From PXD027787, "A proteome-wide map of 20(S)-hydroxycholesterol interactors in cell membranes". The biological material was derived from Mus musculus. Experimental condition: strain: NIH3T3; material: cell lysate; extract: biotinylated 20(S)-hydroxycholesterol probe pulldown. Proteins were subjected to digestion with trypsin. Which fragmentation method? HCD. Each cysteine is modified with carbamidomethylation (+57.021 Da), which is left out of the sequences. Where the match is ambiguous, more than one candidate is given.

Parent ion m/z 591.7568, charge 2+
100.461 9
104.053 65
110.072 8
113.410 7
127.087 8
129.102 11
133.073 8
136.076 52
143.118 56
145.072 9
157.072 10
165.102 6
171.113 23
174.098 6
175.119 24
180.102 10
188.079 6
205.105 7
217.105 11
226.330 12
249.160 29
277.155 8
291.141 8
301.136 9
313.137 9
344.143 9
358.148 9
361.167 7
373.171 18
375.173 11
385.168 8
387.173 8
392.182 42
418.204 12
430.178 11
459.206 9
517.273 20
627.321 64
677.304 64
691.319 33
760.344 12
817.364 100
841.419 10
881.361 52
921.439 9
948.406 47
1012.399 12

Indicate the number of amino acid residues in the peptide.
The peptide is 10 residues long.

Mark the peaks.
- 104.05: Imm-M
- 143.12: a2
- 171.11: b2
- 175.12: y1
- 418.20: y3
- 517.27: y4
- 677.30: y5
- 760.34: y6-CH4SO
- 817.36: y7-CH4SO
- 881.36: y7
- 948.41: y8-CH4SO
- 1012.40: y8

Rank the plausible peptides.
GLMGM[+15.9949]CVNER 99%

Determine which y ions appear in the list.
y1, y3, y4, y5, y7 and y8.